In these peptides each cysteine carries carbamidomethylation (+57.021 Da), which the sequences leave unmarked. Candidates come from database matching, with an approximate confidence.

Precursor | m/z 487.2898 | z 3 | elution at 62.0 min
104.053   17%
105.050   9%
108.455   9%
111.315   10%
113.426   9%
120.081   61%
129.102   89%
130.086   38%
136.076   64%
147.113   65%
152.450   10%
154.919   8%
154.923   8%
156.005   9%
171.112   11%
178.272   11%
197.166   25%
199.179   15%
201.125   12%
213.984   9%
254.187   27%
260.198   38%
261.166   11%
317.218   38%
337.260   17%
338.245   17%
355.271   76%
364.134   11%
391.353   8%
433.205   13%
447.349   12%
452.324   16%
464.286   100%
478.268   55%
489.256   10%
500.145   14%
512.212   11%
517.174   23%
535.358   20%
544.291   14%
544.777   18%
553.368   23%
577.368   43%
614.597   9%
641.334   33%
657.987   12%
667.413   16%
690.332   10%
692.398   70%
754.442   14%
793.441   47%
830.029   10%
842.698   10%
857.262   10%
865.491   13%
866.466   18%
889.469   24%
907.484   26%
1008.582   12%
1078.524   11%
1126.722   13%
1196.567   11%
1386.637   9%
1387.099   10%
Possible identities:
1. KLLPTNTDIFGLK	very high
Mods: none | Molecular formula: C68H114N16O19 | Error: +2.0 ppm | Intensity explained: 61% | Cleavages seen: 10 of 12 | From protein: BPI fold-containing family A member 2 (BPIFA2, Q96DR5) | Residues: 91-103 | Species: Homo sapiens | Measured neutral mass: 1458.848 Da
Assignments:
120.081  Imm-F
129.102  y1-H2O
130.086  y1-NH3
147.113  y1
171.112  internal GL
260.198  y2
317.218  y3
337.260  b3-H2O
338.245  b3-NH3
355.271  b3
433.205  internal DIFG
452.324  b4
464.286  y4
535.358  b5-H2O
544.291  y10-H2O^2+
544.777  y10-NH3^2+
553.368  b5
577.368  y5
667.413  b6
692.398  y6
793.441  y7
865.491  b8-H2O
866.466  b8-NH3
889.469  y8-H2O
907.484  y8

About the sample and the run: The sample analysed here came from Homo sapiens. Spectra were acquired by HCD fragmentation.